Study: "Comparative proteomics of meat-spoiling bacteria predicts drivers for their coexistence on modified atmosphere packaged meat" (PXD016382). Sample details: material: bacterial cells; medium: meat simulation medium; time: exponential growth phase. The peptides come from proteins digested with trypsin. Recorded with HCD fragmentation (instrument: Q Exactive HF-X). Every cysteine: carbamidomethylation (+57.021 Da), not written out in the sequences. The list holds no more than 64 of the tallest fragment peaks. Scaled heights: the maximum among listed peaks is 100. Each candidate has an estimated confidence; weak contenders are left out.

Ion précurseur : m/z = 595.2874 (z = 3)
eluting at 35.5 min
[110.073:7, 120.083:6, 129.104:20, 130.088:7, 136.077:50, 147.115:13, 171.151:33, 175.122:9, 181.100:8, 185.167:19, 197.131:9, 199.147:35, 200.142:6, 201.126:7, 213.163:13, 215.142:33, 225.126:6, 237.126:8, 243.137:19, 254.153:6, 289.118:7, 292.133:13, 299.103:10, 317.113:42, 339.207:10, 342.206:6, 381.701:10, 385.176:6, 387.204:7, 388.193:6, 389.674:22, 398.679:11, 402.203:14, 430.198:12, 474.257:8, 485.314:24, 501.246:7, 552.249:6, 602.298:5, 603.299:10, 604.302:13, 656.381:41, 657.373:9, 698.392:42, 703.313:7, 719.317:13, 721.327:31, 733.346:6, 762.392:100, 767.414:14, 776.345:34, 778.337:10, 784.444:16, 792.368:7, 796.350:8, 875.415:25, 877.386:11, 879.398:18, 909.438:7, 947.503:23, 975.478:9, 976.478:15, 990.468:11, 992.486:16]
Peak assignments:
- 175.122: y1
- 387.204: y3
- 501.246: y4
- 719.317: y6
- 776.345: y7
- 875.415: y8
- 796.350: b7
- 398.679: b7(2+)
- 909.438: b8
- 778.337: b7-H2O
- 389.674: b7-H2O(2+)
- 110.073: immonium H
Peptide call: HPANM(+15.99)QTIVGSMNPDR
Estimated probability: 0.90
Mods: oxidation on M5 | Molecular formula: C72H118N24O25S2 | Calculated monoisotopic mass: 1782.8141 Da | Bonds covered: 7 of 15 | From protein: Aldo/keto reductase (CKN69_01155, A0A7Z8D0L1) | Position in protein: 261-276 | Neutral mass: 1782.840 Da